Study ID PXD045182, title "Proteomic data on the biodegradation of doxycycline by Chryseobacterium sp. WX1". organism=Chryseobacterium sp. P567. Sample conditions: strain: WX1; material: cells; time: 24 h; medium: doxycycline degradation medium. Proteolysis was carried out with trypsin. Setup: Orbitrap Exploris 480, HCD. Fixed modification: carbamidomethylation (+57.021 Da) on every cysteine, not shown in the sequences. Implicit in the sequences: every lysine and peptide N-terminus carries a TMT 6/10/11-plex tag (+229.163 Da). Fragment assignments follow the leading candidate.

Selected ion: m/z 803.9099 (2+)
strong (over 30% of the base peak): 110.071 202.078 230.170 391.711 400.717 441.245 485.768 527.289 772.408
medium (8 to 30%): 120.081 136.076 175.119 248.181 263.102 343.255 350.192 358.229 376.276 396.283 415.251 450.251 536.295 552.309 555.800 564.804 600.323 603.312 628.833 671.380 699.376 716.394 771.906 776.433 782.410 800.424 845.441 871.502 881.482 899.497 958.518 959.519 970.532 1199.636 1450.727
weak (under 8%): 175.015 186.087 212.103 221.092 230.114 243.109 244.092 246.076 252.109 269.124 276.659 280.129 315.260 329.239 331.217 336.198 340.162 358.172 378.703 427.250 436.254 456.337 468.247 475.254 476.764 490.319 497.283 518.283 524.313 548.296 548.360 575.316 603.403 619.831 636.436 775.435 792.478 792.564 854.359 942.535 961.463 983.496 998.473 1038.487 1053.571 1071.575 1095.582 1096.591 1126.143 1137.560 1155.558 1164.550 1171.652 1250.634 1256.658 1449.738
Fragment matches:
280.129: y2 +NF
415.251: b2 +AN
552.309: b3 +H
699.376: b4 +F
800.424: b5 +T
899.497: b6 +V
970.532: b7 +A
485.768: b7^2
1071.575: b8 +T
536.295: b8^2
564.804: b9^2 +G
1199.636: b10 +A
600.323: b10^2
1256.658: b11 +G
628.833: b11^2
263.102: y2-NH3
1038.487: y11-NH3
782.410: b5-H2O
881.482: b6-H2O
476.764: b7-H2O^2
1053.571: b8-H2O
527.289: b8-H2O^2
555.800: b9-H2O^2
619.831: b11-H2O^2
524.313: a3
671.380: a4
871.502: a6
942.535: a7
186.087: GAG internal
212.103: ATG-H2O internal
230.114: ATG internal
243.109: GAN internal
110.071: imm. H
120.081: imm. F
230.170: cleaved tag
Proposed peptide: ANHFTVATGAGANF
Conf.: confident, 99%
PTMs: only the fixed ones
Intensity explained: 42%
Cleavages seen: 11 of 13
Precursor neutral mass: 1605.805 Da
Specificity: one end was not made by the enzyme
Order not fixed by the main ion series: A1-N2, N13-F14